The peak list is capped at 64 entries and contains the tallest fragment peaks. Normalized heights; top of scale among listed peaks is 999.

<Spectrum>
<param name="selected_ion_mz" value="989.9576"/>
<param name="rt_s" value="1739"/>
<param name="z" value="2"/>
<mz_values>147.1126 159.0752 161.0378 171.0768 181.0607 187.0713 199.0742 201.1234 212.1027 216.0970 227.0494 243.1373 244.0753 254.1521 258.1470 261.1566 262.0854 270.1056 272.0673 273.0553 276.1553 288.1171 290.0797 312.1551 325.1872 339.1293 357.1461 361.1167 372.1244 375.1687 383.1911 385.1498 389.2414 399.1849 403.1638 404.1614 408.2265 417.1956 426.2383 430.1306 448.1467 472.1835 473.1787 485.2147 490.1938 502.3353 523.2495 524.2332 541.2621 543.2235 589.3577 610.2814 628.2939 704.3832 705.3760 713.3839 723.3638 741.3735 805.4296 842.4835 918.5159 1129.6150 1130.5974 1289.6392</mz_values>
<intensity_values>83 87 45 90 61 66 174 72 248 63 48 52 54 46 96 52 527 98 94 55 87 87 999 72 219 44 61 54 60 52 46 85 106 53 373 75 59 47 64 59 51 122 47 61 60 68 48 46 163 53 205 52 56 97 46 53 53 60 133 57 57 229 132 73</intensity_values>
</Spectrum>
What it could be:
1) C[Carbamidomethyl]ELSAEC[Carbamidomethyl]PNLTDSLLEK - almost certain
Calculated mass: 1977.9023 Da; Intensity explained: 68%; Taxon: Mus musculus; Measured neutral mass: 1977.901 Da
Peak labels: [(290.0797, "b_2"), (262.0854, "a_2"), (403.1638, "b_3"), (212.1027, "internal-PN"), (1129.6150, "y_10"), (325.1872, "internal-PNL"), (589.3577, "y_5"), (541.2621, "internal-PNLTD"), (805.4296, "y_7"), (472.1835, "b_4-H2O"), (389.2414, "y_3"), (704.3832, "y_6"), (258.1470, "y_2-H2O"), (272.0673, "b_2-H2O"), (276.1553, "y_2"), (159.0752, "internal-SA"), (288.1171, "internal-SAE"), (385.1498, "b_3-H2O"), (147.1126, "y_1"), (1289.6392, "y_11"), (201.1234, "internal-LS"), (485.2147, "internal-C[Carbamidomethyl]PNL"), (490.1938, "b_4"), (918.5159, "y_8"), (628.2939, "internal-PNLTDS"), (361.1167, "internal-AEC[Carbamidomethyl]"), (543.2235, "b_5-H2O"), (375.1687, "a_3"), (448.1467, "internal-SAEC[Carbamidomethyl]"), (417.1956, "internal-LTDS")]

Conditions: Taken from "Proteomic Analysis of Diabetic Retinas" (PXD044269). Sample species: Mus musculus. The digesting enzyme was trypsin. Mass spectrometer LTQ Orbitrap Velos, fragmentation HCD.